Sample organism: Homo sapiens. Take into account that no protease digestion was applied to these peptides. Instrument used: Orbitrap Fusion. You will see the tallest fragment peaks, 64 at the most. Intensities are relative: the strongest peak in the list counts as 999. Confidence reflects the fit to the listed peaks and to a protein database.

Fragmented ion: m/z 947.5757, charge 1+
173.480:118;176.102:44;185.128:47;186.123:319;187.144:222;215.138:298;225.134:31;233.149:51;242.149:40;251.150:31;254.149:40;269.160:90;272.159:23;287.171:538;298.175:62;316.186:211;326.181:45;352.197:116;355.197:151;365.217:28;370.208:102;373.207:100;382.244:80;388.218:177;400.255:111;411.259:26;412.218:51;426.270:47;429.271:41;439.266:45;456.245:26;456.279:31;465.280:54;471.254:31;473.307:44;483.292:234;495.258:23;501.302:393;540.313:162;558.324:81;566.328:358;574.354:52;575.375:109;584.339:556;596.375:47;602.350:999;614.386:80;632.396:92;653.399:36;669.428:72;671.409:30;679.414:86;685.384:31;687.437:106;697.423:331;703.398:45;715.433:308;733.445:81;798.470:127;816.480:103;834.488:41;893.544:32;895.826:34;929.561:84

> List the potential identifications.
{"TLTGKTITL": "99%"}

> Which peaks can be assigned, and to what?
186.123 int. GK, 187.144 a2, 215.138 b2, 233.149 y2, 254.149 int. LTG-H2O, 269.160 int. TGK-H2O, 272.159 int. LTG, 287.171 int. TGK, 316.186 b3, 355.197 b4-H2O, 373.207 b4, 388.218 int. TGKT, 400.255 int. LTGK, 429.271 y4-H2O, 473.307 a5, 483.292 b5-H2O, 501.302 b5, 574.354 a6, 575.375 y5, 584.339 b6-H2O, 602.350 b6, 614.386 y6-H2O, 632.396 y6, 687.437 a7, 697.423 b7-H2O, 715.433 b7, 733.445 y7, 798.470 b8-H2O, 816.480 b8, 929.561 parent-H2O